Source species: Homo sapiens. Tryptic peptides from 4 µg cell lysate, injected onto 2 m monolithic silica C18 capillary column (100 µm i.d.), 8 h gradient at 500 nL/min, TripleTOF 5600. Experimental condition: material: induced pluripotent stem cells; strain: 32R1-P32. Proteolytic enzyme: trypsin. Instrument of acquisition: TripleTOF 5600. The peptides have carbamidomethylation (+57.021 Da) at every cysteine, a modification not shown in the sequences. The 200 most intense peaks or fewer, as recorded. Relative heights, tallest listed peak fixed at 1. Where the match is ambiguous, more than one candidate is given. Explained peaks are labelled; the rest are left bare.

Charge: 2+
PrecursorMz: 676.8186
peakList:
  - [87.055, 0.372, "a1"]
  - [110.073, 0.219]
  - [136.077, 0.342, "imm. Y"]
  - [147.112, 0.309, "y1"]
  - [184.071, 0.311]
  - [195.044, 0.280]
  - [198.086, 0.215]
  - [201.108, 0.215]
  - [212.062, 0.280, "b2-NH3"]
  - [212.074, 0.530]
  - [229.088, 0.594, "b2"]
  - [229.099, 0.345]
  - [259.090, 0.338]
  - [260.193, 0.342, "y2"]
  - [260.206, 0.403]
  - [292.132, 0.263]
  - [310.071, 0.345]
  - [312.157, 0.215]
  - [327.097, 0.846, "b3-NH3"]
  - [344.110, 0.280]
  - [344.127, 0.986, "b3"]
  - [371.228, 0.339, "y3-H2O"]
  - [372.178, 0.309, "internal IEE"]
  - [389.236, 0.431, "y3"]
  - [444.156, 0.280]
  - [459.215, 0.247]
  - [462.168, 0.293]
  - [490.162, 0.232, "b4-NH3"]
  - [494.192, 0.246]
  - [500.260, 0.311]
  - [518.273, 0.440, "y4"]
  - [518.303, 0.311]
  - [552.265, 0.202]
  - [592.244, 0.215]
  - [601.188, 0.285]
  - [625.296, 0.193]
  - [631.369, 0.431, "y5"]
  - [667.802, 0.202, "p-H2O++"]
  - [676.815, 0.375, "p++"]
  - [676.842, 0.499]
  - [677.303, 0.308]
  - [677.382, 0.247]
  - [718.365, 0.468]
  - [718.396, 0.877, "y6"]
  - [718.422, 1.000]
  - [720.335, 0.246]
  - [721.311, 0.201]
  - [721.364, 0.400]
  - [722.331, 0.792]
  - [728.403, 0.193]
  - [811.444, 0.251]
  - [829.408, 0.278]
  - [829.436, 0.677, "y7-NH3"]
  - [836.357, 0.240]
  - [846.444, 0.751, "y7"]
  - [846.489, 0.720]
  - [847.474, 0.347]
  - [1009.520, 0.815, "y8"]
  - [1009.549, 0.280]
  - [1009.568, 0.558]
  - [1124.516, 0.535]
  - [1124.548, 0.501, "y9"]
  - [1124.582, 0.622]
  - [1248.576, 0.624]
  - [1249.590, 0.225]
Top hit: NNDYQSIEELK - very strong, 99%
Monoisotopic mass: 1351.6256 Da
Mass error: -2.2 ppm
Intensity explained: 40%
From protein: Bromodomain-containing protein 7 (BRD7, Q9NPI1)
Residues: 187-197
Taxon: Homo sapiens
Neutral mass: 1351.623 Da
Stretches of unproven order: none